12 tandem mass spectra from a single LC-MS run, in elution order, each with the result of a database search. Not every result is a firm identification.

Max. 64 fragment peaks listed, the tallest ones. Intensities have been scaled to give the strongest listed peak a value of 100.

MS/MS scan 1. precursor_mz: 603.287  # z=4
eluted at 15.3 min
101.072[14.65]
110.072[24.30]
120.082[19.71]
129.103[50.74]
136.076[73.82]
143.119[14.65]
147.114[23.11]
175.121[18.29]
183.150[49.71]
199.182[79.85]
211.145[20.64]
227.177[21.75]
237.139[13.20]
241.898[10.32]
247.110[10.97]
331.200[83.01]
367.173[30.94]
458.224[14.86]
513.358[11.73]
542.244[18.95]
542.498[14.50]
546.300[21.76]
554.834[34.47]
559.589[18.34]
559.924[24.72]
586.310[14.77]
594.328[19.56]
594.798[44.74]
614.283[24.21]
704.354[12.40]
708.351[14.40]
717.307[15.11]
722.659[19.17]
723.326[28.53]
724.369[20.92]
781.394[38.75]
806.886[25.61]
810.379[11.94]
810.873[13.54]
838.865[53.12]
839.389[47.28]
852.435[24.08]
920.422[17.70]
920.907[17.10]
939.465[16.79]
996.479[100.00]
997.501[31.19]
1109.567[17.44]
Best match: IIQDTYGGM(ox)GNHGGGAFSGKDPSK, probability 90%
Fragment ions:
y3 331.200
a2 199.182
immonium Y 136.076
y18(2+) 838.865
y1-H2O 129.103
y18-CH4SO(2+) 806.886
y18(3+)+i 559.924
immonium H 110.072
y13-NH3(2+) 614.283
y1 147.114
b2 227.177
immonium F 120.082
y18(3+) 559.589
y19(2+) 920.422
immonium Q 101.072
y15(2+) 708.351
y17(2+)+i 810.873
y17(2+) 810.379

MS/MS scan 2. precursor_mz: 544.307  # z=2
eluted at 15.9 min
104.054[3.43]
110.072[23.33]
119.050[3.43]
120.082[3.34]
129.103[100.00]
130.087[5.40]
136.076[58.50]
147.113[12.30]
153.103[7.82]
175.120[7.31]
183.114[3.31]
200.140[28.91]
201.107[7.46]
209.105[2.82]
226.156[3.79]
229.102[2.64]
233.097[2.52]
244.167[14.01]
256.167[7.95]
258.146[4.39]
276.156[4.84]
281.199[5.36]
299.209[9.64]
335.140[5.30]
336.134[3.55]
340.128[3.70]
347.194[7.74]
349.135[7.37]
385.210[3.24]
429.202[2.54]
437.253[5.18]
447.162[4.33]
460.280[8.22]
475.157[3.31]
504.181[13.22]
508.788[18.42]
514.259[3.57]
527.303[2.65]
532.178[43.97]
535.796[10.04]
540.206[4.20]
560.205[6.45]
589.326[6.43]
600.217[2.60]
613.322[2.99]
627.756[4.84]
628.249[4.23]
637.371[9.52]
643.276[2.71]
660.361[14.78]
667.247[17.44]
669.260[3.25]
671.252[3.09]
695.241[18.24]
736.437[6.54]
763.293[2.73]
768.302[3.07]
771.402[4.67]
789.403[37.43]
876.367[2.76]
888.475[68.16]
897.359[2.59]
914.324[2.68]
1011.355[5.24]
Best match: no reliable match

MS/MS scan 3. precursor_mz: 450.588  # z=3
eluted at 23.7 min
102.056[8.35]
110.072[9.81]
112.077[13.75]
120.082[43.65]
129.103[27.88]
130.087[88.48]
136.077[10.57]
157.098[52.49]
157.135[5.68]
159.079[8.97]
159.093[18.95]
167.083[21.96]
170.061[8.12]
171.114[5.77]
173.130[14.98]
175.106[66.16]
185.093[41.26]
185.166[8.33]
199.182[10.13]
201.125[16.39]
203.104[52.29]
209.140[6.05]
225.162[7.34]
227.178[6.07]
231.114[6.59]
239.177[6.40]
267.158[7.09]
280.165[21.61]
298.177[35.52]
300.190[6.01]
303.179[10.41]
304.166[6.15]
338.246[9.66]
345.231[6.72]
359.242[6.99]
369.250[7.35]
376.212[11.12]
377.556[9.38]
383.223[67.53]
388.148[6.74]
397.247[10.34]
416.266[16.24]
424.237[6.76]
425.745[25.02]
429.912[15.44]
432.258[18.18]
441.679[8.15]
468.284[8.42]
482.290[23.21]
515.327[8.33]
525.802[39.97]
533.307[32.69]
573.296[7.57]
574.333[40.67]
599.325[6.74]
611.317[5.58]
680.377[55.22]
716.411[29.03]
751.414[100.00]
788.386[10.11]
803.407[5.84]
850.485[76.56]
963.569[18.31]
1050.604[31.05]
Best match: TTPSIVAFTKER, probability 99%
Fragment ions:
y6 751.414
y7 850.485
y10(3+) 383.223
a2 175.106
y5 680.377
b2 203.104
immonium F 120.082
b2-H2O 185.093
y10(2+) 574.333
y9(2+) 525.802
int(PSI) 298.177
y4 533.307
y9 1050.604
y7(2+) 425.745
y8(2+) 482.290
y8 963.569
y3 432.258
int(SI) 201.125
int(SI-CO) 173.130
y6(2+) 376.212
int(PSIV) 397.247
int(PSIVA) 468.284
immonium E 102.056
y4(2+) 267.158
y2 304.166
int(VA) 171.114

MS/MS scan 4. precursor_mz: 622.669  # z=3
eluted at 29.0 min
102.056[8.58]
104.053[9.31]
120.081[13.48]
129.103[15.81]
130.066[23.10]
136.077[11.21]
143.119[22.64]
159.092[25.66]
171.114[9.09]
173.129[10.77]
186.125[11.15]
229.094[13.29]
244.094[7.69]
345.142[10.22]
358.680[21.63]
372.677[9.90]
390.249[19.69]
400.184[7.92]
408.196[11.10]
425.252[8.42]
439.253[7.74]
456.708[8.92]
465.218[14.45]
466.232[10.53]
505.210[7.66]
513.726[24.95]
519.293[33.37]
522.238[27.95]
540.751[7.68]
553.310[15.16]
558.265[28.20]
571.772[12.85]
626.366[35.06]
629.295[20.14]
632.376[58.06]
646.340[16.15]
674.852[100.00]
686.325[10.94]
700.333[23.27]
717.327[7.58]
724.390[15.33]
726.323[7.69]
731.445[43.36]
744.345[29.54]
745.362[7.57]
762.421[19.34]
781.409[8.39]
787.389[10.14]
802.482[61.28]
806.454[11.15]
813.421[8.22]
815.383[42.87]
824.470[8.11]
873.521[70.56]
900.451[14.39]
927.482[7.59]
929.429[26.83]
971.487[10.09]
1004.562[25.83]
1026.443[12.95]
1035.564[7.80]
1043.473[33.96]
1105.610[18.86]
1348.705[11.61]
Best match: RIINEPTAASLAYGFDK, probability 90%
Fragment ions:
b5 626.366
y6 700.333
y5 629.295
y1-H2O 129.103
y8 900.451
immonium F 120.081
immonium Y 136.077
b7-H2O 806.454
y4 466.232
y9 971.487
immonium E 102.056
y7 813.421
b7 824.470
b10-H2O 1035.564
b8-H2O(2+) 439.253
Probably co-isolated: TGRNEWANNVGGETMAAVIESRK, charge 4, m/z 623.31; its peaks: y3 390.249, y4 519.293, b5 558.265, y5 632.376, y6 731.445, b6 744.345, y7 802.482, b7 815.383, y8 873.521, b8 929.429, y9 1004.562, b9 1043.473, y10 1105.610, y13 1348.705

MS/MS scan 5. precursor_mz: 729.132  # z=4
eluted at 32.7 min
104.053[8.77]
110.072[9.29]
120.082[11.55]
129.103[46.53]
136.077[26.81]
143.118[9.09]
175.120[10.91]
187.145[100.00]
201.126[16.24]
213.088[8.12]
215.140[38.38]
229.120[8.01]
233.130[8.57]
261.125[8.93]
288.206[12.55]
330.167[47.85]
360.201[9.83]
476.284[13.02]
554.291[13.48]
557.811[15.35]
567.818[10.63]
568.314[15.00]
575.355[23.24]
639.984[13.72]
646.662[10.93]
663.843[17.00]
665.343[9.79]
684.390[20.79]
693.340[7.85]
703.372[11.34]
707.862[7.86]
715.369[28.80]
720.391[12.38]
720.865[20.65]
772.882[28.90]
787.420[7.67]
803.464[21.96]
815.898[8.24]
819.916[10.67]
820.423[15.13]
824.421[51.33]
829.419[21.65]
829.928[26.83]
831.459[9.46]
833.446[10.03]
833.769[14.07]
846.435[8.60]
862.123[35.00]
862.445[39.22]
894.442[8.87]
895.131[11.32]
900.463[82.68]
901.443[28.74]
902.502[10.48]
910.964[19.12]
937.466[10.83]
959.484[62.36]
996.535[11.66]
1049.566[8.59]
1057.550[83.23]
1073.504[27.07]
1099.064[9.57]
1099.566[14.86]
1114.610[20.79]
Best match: TLDIGGDKPVPYLDTPREDNPFLGQR, probability 90%
Fragment ions:
a2 187.145
y18(2+) 1057.550
y24(3+) 900.463
y16(2+) 959.484
y22(3+) 824.421
b3 330.167
b2 215.140
y23(3+) 862.123
y13(2+) 772.882
y12(2+) 715.369
y14(2+)+i 829.928
immonium Y 136.077
y14(2+) 829.419
y15(2+) 910.964
int(LD-CO) 201.126
y14-H2O(2+) 820.423
b20(2+)+i 1099.566
y16(3+) 639.984
b10 996.535
immonium F 120.082
y1 175.120
y3 360.201
b20(2+) 1099.064
y7 831.459
int(PY) 261.125
int(PY-CO) 233.130
int(LD) 229.120
Probably co-isolated: ARPEFSVDGNPDVDIVISTR, charge 3, m/z 729.71; its peaks: y4 476.284, y5 575.355, b7 787.420, y7 803.464, b10 1073.504

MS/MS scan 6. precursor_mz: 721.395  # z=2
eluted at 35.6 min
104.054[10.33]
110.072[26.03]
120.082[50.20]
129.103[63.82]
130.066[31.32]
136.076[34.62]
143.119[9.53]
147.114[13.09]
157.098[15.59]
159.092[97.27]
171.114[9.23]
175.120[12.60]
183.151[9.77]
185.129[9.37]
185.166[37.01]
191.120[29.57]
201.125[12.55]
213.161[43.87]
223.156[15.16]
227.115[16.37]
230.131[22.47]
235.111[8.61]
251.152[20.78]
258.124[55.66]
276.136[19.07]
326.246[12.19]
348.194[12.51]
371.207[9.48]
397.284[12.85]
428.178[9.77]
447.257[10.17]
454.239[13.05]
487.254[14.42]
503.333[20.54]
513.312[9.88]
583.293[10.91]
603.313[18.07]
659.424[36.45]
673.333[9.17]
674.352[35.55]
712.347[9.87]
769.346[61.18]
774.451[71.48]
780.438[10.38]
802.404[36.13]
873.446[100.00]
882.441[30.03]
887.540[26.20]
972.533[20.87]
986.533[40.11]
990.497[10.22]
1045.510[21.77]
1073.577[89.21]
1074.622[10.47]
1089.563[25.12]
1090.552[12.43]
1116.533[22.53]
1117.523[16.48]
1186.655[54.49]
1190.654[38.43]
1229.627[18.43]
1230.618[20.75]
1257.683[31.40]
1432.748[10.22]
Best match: VILAYLGEEGGLHA, probability 99%
Fragment ions:
y8 769.346
b2 213.161
a2 185.166
immonium Y 136.076
y9 882.441
immonium H 110.072
y11 1116.533
y10 1045.510
y12 1229.627
y2 227.115
y5 454.239
b4 397.284
int(LAY) 348.194
b3 326.246
y6 583.293
Probably co-isolated: AFGVEVKGDSVWLDGVLSRK, charge 3, m/z 721.40; its peaks: y1 147.114, b3 276.136, y4 503.333, b6 603.313, y6 659.424, y7 774.451, y8 887.540, b10 990.497, b11 1089.563

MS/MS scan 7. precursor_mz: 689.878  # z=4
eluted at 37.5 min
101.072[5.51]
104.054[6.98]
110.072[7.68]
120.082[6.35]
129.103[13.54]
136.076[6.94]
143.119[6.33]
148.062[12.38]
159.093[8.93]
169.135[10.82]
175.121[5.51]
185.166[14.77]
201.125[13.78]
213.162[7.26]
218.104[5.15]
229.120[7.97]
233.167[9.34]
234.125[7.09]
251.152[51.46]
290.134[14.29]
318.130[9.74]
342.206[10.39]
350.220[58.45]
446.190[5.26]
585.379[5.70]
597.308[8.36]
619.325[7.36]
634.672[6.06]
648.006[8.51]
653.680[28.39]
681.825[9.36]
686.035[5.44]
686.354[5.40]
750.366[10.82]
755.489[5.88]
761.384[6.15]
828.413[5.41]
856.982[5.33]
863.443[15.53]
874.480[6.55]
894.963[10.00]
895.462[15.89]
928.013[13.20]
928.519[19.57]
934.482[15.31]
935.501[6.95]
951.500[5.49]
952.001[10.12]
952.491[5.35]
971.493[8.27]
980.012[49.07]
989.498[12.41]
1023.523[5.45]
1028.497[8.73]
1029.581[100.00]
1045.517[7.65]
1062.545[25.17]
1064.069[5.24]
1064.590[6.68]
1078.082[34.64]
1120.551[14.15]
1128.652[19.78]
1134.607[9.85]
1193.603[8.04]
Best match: EIKREEFLSRPMGTNLGPVIIDLE, probability 70%; none of these, probability 30%
Fragment ions:
b17(2+) 980.012
b19(2+) 1078.082
b17(3+) 653.680
b15(2+)+i 895.462
y1 148.062
int(IID) 342.206
b16(2+)+i 952.001
b15(2+) 894.963
b20(2+) 1134.607
b17-NH3(2+) 971.493
y21(2+) 1193.603
immonium M 104.054
y10-H2O 1064.590
immonium F 120.082
b16(3+) 634.672
b16(2+) 951.500
b18(3+) 686.035

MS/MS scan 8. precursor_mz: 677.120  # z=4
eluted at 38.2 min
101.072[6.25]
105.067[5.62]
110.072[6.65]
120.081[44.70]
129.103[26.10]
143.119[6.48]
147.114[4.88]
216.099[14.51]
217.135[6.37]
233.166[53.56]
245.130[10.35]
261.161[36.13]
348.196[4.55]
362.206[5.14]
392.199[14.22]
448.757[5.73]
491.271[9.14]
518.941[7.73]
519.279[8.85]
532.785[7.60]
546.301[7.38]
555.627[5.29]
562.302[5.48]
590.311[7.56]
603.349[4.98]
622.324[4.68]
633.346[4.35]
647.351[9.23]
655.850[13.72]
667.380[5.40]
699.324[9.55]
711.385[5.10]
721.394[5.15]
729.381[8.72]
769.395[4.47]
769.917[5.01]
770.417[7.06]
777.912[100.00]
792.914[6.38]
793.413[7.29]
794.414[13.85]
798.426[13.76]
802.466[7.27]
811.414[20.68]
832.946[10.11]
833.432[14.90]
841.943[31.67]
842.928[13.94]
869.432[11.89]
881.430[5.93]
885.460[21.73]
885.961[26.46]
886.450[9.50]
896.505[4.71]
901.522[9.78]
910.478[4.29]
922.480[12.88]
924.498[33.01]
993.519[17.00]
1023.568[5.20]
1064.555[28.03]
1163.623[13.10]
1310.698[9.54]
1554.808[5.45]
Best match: GLIAHGFDLVSGGTDNHLVLVDLTNK, probability 90%
Fragment ions:
immonium F 120.081
y2 261.161
b9 924.498
y16(2+) 841.943
y1-H2O 129.103
b8 811.414
y16-NH3(2+) 833.432
int(GGT) 216.099
y15(2+) 798.426
b23-H2O(2+) 1163.623
y16-H2O(2+) 832.946
y5 590.311
b8-H2O 793.413
y7 802.466
y14(2+)+i 770.417
immonium H 110.072
a2 143.119
b10 1023.568
y3 362.206
y14(2+) 769.917
y1 147.114
a9 896.505
Probably co-isolated: FLSQPFFVAAQFTGKEGR, charge 3, m/z 677.36; its peaks: b3 348.196, y5 546.301, y6 647.351, y7 794.414, y8 922.480, y9 993.519, y10 1064.555, y12 1310.698, y14 1554.808

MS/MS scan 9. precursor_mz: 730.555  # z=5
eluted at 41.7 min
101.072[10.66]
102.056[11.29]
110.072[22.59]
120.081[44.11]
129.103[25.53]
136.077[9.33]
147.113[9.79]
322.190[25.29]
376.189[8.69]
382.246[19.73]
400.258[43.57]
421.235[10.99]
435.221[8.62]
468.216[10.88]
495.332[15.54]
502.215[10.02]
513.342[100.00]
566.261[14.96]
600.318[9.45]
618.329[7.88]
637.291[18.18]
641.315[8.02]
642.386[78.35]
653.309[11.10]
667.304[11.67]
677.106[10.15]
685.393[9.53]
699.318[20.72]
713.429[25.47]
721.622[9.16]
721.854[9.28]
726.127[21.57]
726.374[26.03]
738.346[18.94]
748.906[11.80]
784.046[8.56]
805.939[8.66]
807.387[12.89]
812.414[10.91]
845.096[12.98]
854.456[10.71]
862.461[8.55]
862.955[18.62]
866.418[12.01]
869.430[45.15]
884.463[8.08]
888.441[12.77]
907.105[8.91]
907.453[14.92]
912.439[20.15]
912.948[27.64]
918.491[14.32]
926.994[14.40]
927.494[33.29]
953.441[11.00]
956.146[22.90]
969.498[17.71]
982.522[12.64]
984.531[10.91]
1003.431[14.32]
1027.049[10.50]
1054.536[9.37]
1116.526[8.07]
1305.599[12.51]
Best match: VSSYHDANELLAVADHAGATAIHPGYGFFAEDFR, probability 60%; none of these, probability 40%
Fragment ions:
immonium F 120.081
precursor(4+) 912.948
y2 322.190
immonium H 110.072
y5 637.291
y4 566.261
b9 1003.431
y24(3+) 845.096
y23(3+) 807.387
b17-H2O(2+) 888.441
y11 1305.599
immonium E 102.056
y11(2+) 653.309
b9(2+) 502.215
immonium Y 136.077
y21-H2O(2+) 1116.526
b19(3+) 641.315

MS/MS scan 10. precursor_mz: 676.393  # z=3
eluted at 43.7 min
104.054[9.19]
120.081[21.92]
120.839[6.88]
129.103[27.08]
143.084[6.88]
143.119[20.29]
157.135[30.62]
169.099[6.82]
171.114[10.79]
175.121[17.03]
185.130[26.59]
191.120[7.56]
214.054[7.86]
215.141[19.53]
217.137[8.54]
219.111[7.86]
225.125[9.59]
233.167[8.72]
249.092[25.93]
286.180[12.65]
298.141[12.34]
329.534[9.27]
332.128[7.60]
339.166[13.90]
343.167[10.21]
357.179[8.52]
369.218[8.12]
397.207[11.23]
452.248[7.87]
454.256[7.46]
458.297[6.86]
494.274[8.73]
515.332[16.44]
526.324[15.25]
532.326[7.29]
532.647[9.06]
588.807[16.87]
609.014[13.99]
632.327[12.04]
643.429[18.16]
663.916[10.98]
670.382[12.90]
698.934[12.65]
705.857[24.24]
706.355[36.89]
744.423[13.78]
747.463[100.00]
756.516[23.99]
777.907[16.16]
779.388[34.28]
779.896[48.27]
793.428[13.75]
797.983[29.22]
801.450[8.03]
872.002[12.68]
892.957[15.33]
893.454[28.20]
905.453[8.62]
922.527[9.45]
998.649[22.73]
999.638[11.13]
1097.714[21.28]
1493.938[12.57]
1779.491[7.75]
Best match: ALTM(ox)TPAEVVEIIKVAGLR, probability 99%
Fragment ions:
y14(2+) 747.463
a2 157.135
y15(2+) 797.983
b2 185.130
y7 756.516
y9 998.649
y10 1097.714
y6 643.429
y1 175.121
y5 515.332
b3 286.180
y13(2+) 698.934
y14 1493.938
int(PAE) 298.141
immonium M 104.054
b4-CH4SO 369.218

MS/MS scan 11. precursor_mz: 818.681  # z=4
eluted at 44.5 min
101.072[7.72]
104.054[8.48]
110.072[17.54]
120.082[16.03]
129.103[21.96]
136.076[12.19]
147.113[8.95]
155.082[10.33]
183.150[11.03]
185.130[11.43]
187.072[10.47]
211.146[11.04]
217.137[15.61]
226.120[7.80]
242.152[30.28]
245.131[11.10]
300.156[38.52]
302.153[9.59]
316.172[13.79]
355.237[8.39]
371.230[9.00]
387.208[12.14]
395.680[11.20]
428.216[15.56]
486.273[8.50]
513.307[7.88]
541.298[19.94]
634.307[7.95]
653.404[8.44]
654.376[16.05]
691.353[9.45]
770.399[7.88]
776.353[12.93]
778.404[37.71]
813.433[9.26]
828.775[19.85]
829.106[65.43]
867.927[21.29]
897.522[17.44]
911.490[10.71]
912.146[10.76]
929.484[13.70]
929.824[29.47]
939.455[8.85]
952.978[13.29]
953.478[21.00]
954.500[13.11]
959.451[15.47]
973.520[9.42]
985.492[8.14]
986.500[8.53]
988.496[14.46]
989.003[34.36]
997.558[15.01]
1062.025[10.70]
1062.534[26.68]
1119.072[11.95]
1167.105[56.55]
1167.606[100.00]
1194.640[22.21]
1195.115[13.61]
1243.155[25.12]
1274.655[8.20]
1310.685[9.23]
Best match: ADLQLLADVPLFAGLPQKDGHIVWMSHGDK, probability 90%
Fragment ions:
y21(2+)+i 1167.606
y21(2+) 1167.105
b3 300.156
y21(3+) 778.404
int(AGL) 242.152
y19(2+)+i 1062.534
y1-H2O 129.103
y15(2+) 867.927
y17(2+)+i 953.478
b5 541.298
immonium H 110.072
immonium F 120.082
b4 428.216
y8 959.451
y18(2+) 988.496
y17(2+) 952.978
y19(2+) 1062.025
b2 187.072
y1 147.113
int(PLFAG) 486.273
immonium M 104.054
int(LQL) 355.237
a5 513.307
immonium Q 101.072

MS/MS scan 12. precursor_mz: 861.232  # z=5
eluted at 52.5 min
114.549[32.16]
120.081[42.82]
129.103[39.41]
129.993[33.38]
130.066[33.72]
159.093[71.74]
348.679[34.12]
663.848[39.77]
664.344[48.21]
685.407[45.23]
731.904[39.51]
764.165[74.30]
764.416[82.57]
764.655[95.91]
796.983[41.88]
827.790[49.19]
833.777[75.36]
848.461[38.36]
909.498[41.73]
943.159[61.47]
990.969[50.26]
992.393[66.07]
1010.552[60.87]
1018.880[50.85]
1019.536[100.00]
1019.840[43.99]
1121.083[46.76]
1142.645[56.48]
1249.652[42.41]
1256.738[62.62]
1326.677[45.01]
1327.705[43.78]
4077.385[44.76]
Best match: TGNEAMTTADWAPMVDISEDENAFLLKLDLPEVPKDAVR, probability 60%; none of these, probability 40%
Fragment ions:
immonium W 159.093
b10 992.393
y9 1010.552
y6 685.407
immonium F 120.081
y22(2+) 1249.652
y14(2+) 796.983
y24(3+) 909.498
y13-NH3(2+) 731.904

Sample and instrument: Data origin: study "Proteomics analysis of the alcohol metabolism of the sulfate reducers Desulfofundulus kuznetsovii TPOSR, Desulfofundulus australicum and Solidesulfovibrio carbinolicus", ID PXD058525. The sample: material: cells; genotype: wild type; treatment: electron donor: methanol; dose: 20 mM; medium: sulfate basal medium with cobalt and vitamin B12; time: mid-exponential phase. Proteolysis was carried out with trypsin. Recorded with HCD fragmentation (instrument: Orbitrap Exploris 480).